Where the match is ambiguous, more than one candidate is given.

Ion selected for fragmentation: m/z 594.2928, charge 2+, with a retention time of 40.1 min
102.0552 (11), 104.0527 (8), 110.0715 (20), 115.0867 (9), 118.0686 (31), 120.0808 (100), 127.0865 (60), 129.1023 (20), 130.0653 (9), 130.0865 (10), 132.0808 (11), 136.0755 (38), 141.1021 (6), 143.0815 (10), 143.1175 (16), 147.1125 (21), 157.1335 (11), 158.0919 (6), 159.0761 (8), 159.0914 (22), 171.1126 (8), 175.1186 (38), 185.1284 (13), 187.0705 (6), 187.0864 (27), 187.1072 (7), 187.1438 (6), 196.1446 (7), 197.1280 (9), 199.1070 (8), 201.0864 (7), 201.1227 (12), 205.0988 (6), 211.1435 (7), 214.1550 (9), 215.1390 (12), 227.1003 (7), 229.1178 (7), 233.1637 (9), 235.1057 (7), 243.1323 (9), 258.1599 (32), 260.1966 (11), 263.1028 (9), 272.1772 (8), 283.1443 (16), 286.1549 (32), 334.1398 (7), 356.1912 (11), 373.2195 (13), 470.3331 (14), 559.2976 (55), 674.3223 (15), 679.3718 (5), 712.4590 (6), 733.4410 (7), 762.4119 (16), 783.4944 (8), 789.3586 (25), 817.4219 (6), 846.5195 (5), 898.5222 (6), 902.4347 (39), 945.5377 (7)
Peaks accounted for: y1 +R (175.1186), y3 +PT (373.2195), y4 +W (559.2976), y5 +D (674.3223), y6 +D (789.3586), y7 +I (902.4347), b2 +VW (286.1549), y1-NH3 (158.0919), y3-NH3 (356.1912), a2 (258.1599), imm(W) (159.0914)
Call: VWIDDWPTR
Reliability: probable, 90%
Alternative assignments: none
Calculated mass: 1186.5771 Da
Precursor error: -5.1 ppm
Bond coverage: 6 of 8
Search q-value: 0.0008
Precursor neutral mass: 1186.571 Da

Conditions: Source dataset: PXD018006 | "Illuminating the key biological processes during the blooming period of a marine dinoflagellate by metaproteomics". The sample was taken from Prorocentrum donghaiense. Recorded for this sample: material: cells (field phytoplankton); setting: coastal sea, dinoflagellate bloom area; extract: tryptic peptides, high-pH reversed-phase fraction. Protease for the digest: trypsin. MS/MS on Q Exactive HF, fragmentation by HCD.